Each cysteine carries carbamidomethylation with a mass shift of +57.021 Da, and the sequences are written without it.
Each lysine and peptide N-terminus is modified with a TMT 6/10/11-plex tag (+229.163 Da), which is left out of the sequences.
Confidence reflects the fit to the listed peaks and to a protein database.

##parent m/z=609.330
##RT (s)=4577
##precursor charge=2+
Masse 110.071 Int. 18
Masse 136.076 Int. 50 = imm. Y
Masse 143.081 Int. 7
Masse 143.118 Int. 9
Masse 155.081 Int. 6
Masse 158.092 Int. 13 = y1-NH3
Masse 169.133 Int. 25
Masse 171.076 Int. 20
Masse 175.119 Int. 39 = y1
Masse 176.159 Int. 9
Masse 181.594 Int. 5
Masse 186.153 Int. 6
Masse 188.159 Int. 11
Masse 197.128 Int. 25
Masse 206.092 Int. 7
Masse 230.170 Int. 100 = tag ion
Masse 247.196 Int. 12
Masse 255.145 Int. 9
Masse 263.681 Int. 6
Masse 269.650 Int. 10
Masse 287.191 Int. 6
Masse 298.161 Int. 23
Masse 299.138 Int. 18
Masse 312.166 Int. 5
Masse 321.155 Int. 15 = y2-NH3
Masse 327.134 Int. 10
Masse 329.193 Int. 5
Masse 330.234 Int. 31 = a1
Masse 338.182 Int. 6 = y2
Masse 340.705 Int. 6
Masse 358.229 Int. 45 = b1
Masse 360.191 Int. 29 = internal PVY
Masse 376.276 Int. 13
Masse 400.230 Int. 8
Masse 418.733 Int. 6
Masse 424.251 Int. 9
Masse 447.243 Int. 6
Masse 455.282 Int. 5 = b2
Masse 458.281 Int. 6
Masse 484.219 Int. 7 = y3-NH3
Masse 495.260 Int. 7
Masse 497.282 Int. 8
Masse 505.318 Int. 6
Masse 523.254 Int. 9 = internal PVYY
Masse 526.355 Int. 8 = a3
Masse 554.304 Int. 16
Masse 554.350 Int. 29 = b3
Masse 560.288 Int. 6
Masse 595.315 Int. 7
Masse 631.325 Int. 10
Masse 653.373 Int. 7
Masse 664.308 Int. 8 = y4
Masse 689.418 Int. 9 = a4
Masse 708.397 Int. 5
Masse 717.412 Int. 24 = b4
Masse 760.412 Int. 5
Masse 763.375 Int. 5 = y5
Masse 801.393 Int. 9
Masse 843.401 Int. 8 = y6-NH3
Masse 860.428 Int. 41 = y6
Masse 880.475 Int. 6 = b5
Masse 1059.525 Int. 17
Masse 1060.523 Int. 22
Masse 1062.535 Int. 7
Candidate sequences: {"QPVYYYR": "99%"}
Modifications: only the fixed ones
Formula: C56[13C]4H85N12[15N]O14
Observed mass: 1216.645 Da

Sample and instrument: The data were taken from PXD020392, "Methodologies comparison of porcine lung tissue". Derived from Sus scrofa domesticus. Conditions of this sample: material: lung tissue; tmt mix: control and hydrogen sulfide inhalation lung samples; fraction: fraction 4. Proteolysis: trypsin. Precursors were fragmented using HCD; instrument: Orbitrap Fusion Lumos.